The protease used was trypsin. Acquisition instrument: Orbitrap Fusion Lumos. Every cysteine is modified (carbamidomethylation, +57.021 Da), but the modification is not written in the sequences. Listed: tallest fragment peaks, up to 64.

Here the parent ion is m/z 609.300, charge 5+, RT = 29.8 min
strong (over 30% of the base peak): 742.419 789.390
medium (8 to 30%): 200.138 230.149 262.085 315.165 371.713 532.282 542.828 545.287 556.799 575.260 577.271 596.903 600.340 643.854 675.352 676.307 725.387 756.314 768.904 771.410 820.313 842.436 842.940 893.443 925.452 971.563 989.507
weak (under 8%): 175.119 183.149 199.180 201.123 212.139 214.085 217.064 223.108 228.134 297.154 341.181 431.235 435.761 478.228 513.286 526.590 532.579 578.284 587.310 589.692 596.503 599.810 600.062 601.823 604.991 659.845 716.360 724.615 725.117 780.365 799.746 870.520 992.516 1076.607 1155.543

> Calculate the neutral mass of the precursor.
The calculation (m/z − 1.00728) × 5 returns 3041.464 Da.

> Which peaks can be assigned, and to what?
175.119 -> y1, 200.138 -> internal AK, 212.139 -> internal TK-H2O, 230.149 -> internal TK, 262.085 -> b2, 341.181 -> internal KPD, 371.713 -> y6²⁺, 431.235 -> y3, 435.761 -> y7²⁺, 478.228 -> internal DKFS, 532.282 -> y4, 542.828 -> y9²⁺, 596.503 -> precursor-CH4SO⁵⁺, 600.340 -> y10²⁺, 643.854 -> y11²⁺, 675.352 -> y17³⁺, 725.387 -> y12²⁺, 742.419 -> y6, 756.314 -> b7-CH4SO, 768.904 -> y13²⁺, 820.313 -> b7, 842.436 -> y14²⁺, 842.940 -> y14²⁺ iso1, 870.520 -> y7, 971.563 -> y8

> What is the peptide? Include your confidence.
  M[Oxidation]NEEKGDAKPDKFSYSDLTKPLTQQR	secure, 99%
Likely interfering peptide: LNSILTGNCPK, 2+, precursor 608.82. Ions: 228.134 -> b2, 315.165 -> b3, 575.260 -> y5, 676.307 -> y6, 789.390 -> y7, 989.507 -> y9